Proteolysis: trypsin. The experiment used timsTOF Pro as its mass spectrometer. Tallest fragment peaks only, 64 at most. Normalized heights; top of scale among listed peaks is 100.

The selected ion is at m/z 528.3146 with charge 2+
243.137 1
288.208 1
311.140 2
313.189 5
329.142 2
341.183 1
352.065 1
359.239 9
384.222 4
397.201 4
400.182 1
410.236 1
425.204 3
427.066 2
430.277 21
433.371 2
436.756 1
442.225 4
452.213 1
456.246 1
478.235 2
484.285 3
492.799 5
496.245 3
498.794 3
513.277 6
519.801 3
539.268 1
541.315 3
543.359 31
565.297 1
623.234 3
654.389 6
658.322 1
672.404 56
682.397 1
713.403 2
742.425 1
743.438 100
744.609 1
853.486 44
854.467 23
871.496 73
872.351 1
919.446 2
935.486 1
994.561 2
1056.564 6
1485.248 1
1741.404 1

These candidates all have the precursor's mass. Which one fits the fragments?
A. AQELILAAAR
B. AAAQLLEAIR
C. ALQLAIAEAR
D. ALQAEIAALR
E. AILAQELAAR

Best fit: D
Matched fragment ions of the b and y series: 3 for A, 3 for B, 4 for C, 11 for D and 3 for E.

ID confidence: 0.99
Peak labels: {"y7": 743.438, "y8": 871.496, "y6": 672.404, "y8-H2O": 853.486, "y5": 543.359, "y8-NH3": 854.467, "y4": 430.277, "y3": 359.239, "b5": 513.277, "y6-H2O": 654.389, "b3": 313.189, "y9^2+": 492.799, "b4": 384.222, "b5-NH3": 496.245, "precursor-NH3^2+": 519.801, "y9-NH3^2+": 484.285, "y2": 288.208}